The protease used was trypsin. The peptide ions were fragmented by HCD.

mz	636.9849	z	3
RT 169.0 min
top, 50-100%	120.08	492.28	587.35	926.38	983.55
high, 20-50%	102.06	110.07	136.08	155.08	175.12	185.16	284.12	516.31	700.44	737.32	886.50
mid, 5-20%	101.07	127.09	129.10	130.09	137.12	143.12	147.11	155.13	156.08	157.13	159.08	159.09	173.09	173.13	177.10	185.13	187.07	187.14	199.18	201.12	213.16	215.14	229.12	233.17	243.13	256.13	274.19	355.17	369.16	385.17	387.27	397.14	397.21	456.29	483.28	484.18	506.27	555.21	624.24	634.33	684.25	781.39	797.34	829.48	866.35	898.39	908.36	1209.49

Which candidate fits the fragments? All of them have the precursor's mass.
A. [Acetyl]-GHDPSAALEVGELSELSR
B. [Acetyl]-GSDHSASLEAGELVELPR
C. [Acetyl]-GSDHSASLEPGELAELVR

C fits best. The b and y ion matches total 1 for A, 7 for B and 14 for C.

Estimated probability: 99%
Fragment annotation: y9 2+ (492.28); y5 (587.35); y9 (983.55); b9 (926.38); immonium E (102.06); int(EPG) (284.12); y6 (700.44); y8 (886.50); y4 (516.31); immonium H (110.07); int(PG) (155.08); y1 (175.12); int(LV-CO) (185.16); y3 (387.27); int(LA) (185.13); y7 (829.48); b8 (797.34); int(SL) (201.12); int(LE-CO) (215.14); y2 (274.19); int(LV) (213.16); int(LEPG) (397.21); int(LE) (243.13); y9-H2O 2+ (483.28); int(SL-CO) (173.13); b2 (187.07); b7 (684.25); a2 (159.08); int(LA-CO) (157.13); a9 (898.39); int(PG-CO) (127.09)